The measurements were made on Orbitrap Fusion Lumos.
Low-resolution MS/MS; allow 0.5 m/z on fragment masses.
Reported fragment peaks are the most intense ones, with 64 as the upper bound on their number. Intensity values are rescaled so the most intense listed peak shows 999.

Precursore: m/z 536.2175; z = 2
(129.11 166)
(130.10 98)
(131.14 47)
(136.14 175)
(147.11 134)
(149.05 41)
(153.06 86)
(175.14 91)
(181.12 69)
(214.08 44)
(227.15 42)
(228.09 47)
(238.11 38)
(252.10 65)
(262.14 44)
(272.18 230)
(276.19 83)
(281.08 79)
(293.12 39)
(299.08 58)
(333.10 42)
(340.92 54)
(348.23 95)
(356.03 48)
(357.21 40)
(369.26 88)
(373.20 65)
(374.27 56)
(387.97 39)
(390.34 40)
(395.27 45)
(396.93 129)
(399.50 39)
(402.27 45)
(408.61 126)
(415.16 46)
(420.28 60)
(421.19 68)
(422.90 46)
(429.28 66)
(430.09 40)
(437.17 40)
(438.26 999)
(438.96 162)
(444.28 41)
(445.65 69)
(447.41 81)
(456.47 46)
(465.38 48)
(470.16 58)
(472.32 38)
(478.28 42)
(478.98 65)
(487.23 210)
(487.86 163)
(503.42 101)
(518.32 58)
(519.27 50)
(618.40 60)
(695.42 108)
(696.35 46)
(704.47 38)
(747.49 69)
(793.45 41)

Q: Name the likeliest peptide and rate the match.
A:
1) T[Phospho]PPRS[Phospho]PEK (firm, 99%)

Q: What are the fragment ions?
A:
| m/z | ion |
|---|---|
| 487.23 | p-H3PO4^2 |
| 129.11 | y1-H2O |
| 147.11 | y1 |
| 695.42 | y6-H3PO4 |
| 348.23 | a3 or y6-H3PO4^2 |
| 276.19 | y2 |
| 181.12 | b2-H3PO4 |
| 373.20 | y3 |
| 793.45 | y6 |

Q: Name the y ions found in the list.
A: y1, y2, y3 and y6.